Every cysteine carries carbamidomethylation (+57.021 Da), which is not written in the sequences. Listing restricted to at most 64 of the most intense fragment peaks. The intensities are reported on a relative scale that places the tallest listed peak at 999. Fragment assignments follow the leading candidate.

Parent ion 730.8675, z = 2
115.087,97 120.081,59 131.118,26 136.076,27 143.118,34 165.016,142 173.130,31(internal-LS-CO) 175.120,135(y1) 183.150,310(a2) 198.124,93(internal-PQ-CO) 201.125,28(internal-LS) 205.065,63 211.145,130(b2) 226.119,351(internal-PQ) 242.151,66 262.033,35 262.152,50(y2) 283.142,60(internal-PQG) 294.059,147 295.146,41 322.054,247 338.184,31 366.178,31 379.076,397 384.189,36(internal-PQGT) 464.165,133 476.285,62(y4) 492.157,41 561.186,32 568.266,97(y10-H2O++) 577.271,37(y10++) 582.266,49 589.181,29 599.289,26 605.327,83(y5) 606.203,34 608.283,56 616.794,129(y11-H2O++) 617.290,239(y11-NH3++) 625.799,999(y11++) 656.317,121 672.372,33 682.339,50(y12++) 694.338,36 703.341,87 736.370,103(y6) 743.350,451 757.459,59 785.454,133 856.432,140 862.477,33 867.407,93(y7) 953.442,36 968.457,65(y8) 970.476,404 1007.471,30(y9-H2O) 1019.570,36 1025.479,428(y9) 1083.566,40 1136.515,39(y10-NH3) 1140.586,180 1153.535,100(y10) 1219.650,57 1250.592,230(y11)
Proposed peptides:
- PLPQGTMMETLSR (almost certain, 99%)
PTMs: none | Chemical formula: C61H105N17O20S2 | Error: +2.8 ppm | Explained intensity: 52% | Bonds covered: 11 of 12 | Protein: 4-galactosyl-N-acetylglucosaminide 3-alpha-L-fucosyltransferase FUT6 (FUT6, P51993) | Protein positions: 227-239 | Organism: Homo sapiens | Observed mass: 1459.720 Da | Order not shown by the fragments: T10-L11

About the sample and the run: Sample organism: Homo sapiens. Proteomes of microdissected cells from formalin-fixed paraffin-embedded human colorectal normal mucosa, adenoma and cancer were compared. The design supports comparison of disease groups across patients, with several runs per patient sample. Recorded for this sample: material: colorectal tissue, microdissected cells (FFPE); clinical group: cancer. Protease used: trypsin. The experiment used HCD for fragmentation.